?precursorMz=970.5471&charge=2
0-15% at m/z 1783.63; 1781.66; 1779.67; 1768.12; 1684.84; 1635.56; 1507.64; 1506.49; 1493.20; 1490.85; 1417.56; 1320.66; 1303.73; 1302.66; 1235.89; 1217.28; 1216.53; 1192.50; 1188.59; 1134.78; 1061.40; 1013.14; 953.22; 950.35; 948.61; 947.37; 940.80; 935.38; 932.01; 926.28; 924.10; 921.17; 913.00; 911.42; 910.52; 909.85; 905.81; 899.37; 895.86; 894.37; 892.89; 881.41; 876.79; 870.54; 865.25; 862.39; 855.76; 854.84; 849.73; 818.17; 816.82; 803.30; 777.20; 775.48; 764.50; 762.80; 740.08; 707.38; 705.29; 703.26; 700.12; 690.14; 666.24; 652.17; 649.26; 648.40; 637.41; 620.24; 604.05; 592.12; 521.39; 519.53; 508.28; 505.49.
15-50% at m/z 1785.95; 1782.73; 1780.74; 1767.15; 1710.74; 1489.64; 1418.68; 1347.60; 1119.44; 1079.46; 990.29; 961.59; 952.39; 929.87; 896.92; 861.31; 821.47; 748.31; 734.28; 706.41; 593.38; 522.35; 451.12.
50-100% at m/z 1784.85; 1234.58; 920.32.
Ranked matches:
  [+304.2071]-SK[+100.0160]QLEEDIAAK[+304.2071] 0.90
Molecular formula: C72[13C]14H144N16[15N]4O29; Calculated monoisotopic mass: 1939.0759 Da; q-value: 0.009; Order taken from the database: S1-K2
Assignments: y1 (451.12), y2 (522.35), a2 (592.12), y3 (593.38), b2 (620.24), y4 (706.41), y4 iso1 (707.38), b3 (748.31), y5 (821.47), b4 (861.31), b4 iso1 (862.39), y6 (950.35), p-H2O 2+ (961.59), b5 (990.29), y7-H2O (1061.40), y7 (1079.46), b6 (1119.44), y8 (1192.50), b7-H2O (1216.53), b7 (1234.58), y9-H2O (1302.66), y9 (1320.66), b8 (1347.60), b9 (1418.68), b10 (1489.64)

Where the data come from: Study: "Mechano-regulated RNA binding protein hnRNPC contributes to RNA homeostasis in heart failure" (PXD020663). The biological source of the sample is Homo sapiens. Digestion enzyme: trypsin. The instrument was Orbitrap Fusion Lumos, and the fragmentation method was CID. Fragment m/z values are accurate only to about 0.5.